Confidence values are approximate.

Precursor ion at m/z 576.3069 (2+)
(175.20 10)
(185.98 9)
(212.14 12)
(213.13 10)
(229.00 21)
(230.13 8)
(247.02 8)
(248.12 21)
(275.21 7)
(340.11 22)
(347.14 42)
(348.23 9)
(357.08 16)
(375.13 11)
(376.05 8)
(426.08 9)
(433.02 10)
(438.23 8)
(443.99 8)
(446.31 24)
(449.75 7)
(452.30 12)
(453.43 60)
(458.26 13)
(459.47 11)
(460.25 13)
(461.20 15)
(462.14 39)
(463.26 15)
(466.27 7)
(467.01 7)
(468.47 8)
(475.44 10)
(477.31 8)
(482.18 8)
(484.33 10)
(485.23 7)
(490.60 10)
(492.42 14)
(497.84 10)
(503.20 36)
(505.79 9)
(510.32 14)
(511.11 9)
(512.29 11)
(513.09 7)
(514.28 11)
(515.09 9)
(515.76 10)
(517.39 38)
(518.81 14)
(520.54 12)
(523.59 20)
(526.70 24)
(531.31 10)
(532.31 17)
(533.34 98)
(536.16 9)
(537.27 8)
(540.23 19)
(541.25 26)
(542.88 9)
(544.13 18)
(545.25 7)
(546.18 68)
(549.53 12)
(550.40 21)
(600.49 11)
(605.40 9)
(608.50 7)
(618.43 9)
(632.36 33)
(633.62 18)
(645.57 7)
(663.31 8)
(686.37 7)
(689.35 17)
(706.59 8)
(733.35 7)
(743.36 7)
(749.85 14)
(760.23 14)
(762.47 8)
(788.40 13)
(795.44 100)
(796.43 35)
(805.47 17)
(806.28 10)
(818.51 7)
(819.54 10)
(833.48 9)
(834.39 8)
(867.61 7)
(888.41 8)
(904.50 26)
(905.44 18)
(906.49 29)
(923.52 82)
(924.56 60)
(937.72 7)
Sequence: GK[Carbamyl]QYDAVVTK - 70%; else [Carbamyl]-GKQYDAVVTK - 20%
Localization is not certain.
Neutral mass: 1150.599 Da
Peak labels (first sequence): y7 (795.44), y8 (923.52), y8 M+1 (924.56), y3 (347.14), y8(2+) (462.14), y5 (517.39), b4-NH3 (503.20), y7 M+1 (796.43), y6 (632.36), y8-NH3 (906.49), b8 (904.50), y4 (446.31), b3-NH3 (340.11), y2 (248.12), b2 (229.00), b7 (805.47), b3 (357.08), b7-NH3 (788.40), b2-NH3 (212.14), b7 M+1 (806.28)

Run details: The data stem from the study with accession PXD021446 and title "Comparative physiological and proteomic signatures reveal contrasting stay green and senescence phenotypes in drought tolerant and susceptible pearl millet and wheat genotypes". The study covers Triticum aestivum and [Pennisetum] glaucum subsp. monodii. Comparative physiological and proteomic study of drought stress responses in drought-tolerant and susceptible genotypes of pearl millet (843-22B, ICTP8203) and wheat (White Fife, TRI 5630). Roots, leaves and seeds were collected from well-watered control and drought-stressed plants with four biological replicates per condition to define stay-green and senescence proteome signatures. SDS/phenol protein extraction, SDS-PAGE pre-fractionation, in-gel trypsin digestion; 1 µg peptides on EASY-Spray C18 50 cm column, 90 min gradient, nESI-MS/MS on LTQ Orbitrap Elite, top-20 CID data-dependent acquisition; NSAF label-free quantification. Sample details: extract: total protein, SDS-PAGE pre-fractionated, in-gel tryptic digest. The proteins were cleaved with trypsin. Measured on LTQ Orbitrap Elite (CID). Fragment tolerance: 0.5 m/z.